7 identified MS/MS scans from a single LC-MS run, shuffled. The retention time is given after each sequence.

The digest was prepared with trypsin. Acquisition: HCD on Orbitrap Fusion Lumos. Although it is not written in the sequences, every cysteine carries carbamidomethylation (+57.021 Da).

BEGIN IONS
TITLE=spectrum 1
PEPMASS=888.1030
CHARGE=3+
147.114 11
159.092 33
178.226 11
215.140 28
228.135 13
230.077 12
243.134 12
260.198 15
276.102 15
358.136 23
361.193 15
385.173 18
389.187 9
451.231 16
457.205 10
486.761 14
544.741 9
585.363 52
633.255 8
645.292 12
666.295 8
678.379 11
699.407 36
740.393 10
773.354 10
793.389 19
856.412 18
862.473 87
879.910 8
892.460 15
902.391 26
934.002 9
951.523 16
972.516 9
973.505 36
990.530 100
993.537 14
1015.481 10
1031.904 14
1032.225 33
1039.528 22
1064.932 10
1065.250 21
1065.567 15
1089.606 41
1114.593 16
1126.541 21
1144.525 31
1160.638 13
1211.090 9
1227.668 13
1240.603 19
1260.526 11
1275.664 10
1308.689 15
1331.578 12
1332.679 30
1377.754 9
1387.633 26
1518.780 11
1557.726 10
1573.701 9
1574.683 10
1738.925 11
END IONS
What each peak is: 147.11: y1 +K, 260.20: y2 +I, 585.36: y5 +PDI, 699.41: y6 +N, 862.47: y7 +Y, 990.53: y8 +Q, 1089.61: y9 +V, 1160.64: y10 +A, 1275.66: y11 +D, 1332.68: y12 +G, 1518.78: y13 +W, 243.13: b2 +EL, 740.39: b7, 1015.48: b9 +M(ox)Q, 1144.53: b10 +E, 1387.63: b12 +WG, 1573.70: b14 +DA, 972.52: y8-H2O, 973.51: y8-NH3, 486.76: y8-H2O²⁺, 215.14: a2, 228.14: internal VQ, 276.10: internal M(ox)Q, 385.17: internal PTAD, 389.19: internal LM(ox)Q, 645.29: internal PTADLM(ox), 159.09: immonium W
ID: ELPTADLM(ox)QEWGDAVQYNPDIIK - 90%
RT: 86.6 min

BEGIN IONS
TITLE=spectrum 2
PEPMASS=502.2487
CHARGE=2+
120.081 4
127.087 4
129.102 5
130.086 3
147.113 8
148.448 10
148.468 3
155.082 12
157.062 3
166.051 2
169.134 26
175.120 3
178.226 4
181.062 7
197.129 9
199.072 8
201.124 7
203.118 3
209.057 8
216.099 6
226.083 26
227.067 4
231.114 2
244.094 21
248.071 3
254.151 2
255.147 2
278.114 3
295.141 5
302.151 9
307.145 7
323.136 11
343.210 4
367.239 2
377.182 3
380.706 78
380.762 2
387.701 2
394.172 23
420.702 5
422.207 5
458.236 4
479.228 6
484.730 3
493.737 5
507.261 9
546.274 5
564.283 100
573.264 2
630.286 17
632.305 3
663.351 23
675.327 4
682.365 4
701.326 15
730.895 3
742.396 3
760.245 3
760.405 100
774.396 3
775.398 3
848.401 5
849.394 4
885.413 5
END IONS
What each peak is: 147.11: y1 +K, 307.15: y2 +C, 507.26: y4 +LS, 564.28: y5 +G, 663.35: y6 +V, 760.41: y7 +P, 380.71: y7²⁺, 244.09: b2 +EN, 129.10: y1-H2O, 130.09: y1-NH3, 546.27: y5-H2O, 742.40: y7-H2O, 226.08: b2-H2O, 227.07: b2-NH3, 323.14: b3-H2O, 422.21: b4-H2O, 479.23: b5-H2O, 216.10: a2, 493.74: parent-NH3²⁺, 169.13: internal PV-CO, 197.13: internal PV, 201.12: internal LS, 248.07: internal SC, 254.15: internal PVG
ID: ENPVGLSCK - 99%
RT: 32.0 min

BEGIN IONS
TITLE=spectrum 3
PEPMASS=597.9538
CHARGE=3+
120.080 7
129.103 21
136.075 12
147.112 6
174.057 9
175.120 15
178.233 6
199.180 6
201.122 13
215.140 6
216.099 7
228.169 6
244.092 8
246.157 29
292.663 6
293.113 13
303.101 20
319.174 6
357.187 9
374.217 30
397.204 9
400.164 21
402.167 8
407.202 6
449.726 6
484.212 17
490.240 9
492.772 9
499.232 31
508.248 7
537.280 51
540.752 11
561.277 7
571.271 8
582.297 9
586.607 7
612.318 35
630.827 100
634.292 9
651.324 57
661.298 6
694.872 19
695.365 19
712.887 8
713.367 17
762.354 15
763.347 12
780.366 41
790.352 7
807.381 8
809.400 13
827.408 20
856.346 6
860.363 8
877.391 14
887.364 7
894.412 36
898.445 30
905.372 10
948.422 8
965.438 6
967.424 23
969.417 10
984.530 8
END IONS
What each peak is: 175.12: y1 +R, 246.16: y2 +A, 374.22: y3 +Q, 537.28: y4 +Y, 651.32: y5 +N, 780.37: y6 +E, 894.41: y7 +N, 400.16: b3 +FDH, 499.23: b4 +V, 612.32: b5 +I, 713.37: b6 +T, 357.19: b6²⁺, 827.41: b7 +N, 898.45: b8 +A, 449.73: b8²⁺, 571.27: b10²⁺ +NE, 634.29: y5-NH3, 762.35: y6-H2O, 763.35: y6-NH3, 877.39: y7-NH3, 948.42: y8-NH3, 809.40: b7-H2O, 215.14: internal IT, 216.10: internal TN, 244.09: internal NE, 120.08: immonium F, 136.08: immonium Y
ID: FDHVITNANENYQAR - 99%
RT: 38.9 min

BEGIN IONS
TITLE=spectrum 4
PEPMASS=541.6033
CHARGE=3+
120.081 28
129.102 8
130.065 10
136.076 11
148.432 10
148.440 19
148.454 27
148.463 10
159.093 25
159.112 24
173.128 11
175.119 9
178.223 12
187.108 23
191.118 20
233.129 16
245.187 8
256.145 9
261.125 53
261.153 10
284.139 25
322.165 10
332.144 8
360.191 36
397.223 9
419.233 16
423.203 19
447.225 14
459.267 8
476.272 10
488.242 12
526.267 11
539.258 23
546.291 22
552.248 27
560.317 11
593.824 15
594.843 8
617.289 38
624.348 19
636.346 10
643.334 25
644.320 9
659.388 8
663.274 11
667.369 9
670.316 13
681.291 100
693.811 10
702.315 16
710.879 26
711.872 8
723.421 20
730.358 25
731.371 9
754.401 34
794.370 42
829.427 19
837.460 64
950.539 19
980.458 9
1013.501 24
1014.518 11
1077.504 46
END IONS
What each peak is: 175.12: y1 +R, 423.20: y3 +TM(ox), 552.25: y4 +E, 681.29: y5 +E, 794.37: y6 +I, 980.46: y7 +W, 1077.50: y8 +P, 539.26: y8²⁺, 670.32: y10²⁺ +YV, 187.11: b2 +VS, 447.23: b4 +PY, 546.29: b5 +V, 643.33: b6 +P, 829.43: b7 +W, 617.29: y5-CH4SO, 663.27: y5-H2O, 332.14: y5-H2O²⁺, 1013.50: y8-CH4SO, 159.11: a2, 419.23: a4, 360.19: internal PYV, 397.22: internal PWI, 526.27: internal PWIE, 136.08: immonium Y, 159.09: immonium W
ID: VSPYVPWIEETM(ox)R - 99%
RT: 75.4 min

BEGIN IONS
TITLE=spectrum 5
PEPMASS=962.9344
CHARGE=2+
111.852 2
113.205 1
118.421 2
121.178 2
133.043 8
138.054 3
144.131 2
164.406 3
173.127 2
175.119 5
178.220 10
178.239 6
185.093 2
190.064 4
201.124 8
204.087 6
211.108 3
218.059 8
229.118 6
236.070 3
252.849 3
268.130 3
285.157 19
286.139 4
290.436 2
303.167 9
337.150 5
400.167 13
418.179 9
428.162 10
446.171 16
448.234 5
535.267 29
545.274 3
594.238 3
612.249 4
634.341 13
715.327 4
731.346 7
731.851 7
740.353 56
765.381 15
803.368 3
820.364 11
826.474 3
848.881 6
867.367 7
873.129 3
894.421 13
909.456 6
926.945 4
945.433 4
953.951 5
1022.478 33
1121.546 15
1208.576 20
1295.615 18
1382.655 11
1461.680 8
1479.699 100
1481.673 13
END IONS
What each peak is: 175.12: y1 +R, 448.23: y3 +CL, 535.27: y4 +S, 634.34: y5 +V, 765.38: y6 +M, 894.42: y7 +E, 1022.48: y8 +Q, 1121.55: y9 +V, 1208.58: y10 +S, 1295.62: y11 +S, 1382.66: y12 +S, 1479.70: y13 +P, 740.35: y13²⁺, 820.36: y14²⁺ +C, 848.88: y15²⁺ +G, 229.12: b2 +EV, 286.14: b3 +G, 446.17: b4 +C, 1461.68: y13-H2O, 731.35: y13-H2O²⁺, 731.85: y13-NH3²⁺, 211.11: b2-H2O, 268.13: b3-H2O, 428.16: b4-H2O, 612.25: b6-H2O, 201.12: a2, 418.18: a4, 185.09: internal PS, 190.06: internal GC-CO, 218.06: internal GC, 133.04: immonium C(cam)
ID: EVGCPSSSVQEMVSCLR - 99%
RT: 73.0 min

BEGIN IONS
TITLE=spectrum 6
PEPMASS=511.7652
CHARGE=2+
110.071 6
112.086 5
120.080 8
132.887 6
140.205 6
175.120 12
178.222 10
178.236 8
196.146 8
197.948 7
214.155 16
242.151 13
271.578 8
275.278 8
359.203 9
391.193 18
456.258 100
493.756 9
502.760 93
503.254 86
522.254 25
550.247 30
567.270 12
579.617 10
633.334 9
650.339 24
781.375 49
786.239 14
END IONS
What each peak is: 175.12: y1 +R, 359.20: y3 +PS, 456.26: y4 +P, 650.34: y6 +GH, 781.38: y7 +M, 391.19: y7²⁺, 242.15: b2 +QL, 567.27: b5 +MGH, 550.25: b5-NH3, 214.16: a2, 502.76: parent-H2O²⁺, 503.25: parent-NH3²⁺, 110.07: immonium H, 112.09: immonium R-NH3
ID: QLMGHPPSR - 99%
RT: 25.9 min

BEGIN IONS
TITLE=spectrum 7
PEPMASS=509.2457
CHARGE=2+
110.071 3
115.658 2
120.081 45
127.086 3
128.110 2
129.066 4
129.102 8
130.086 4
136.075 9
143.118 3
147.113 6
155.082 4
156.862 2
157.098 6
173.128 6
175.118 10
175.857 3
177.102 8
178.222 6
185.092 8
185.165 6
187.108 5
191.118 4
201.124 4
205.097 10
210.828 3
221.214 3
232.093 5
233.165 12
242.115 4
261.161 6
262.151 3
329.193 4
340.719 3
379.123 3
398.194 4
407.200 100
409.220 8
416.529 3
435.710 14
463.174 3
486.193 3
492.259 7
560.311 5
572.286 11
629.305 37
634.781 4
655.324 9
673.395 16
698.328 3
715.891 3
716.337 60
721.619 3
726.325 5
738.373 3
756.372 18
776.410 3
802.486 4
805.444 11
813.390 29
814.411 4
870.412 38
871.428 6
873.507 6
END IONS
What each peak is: 175.12: y1 +R, 262.15: y2 +S, 409.22: y3 +F, 572.29: y4 +Y, 629.31: y5 +G, 716.34: y6 +S, 813.39: y7 +P, 407.20: y7²⁺, 870.41: y8 +G, 435.71: y8²⁺, 205.10: b2 +FG, 698.33: y6-H2O, 398.19: y7-H2O²⁺, 177.10: a2, 127.09: internal GP-CO, 155.08: internal GP, 157.10: internal PS-CO, 185.09: internal PS, 242.12: internal GPS, 120.08: immonium F, 136.08: immonium Y
ID: FGPSGYFSR - 99%
RT: 54.0 min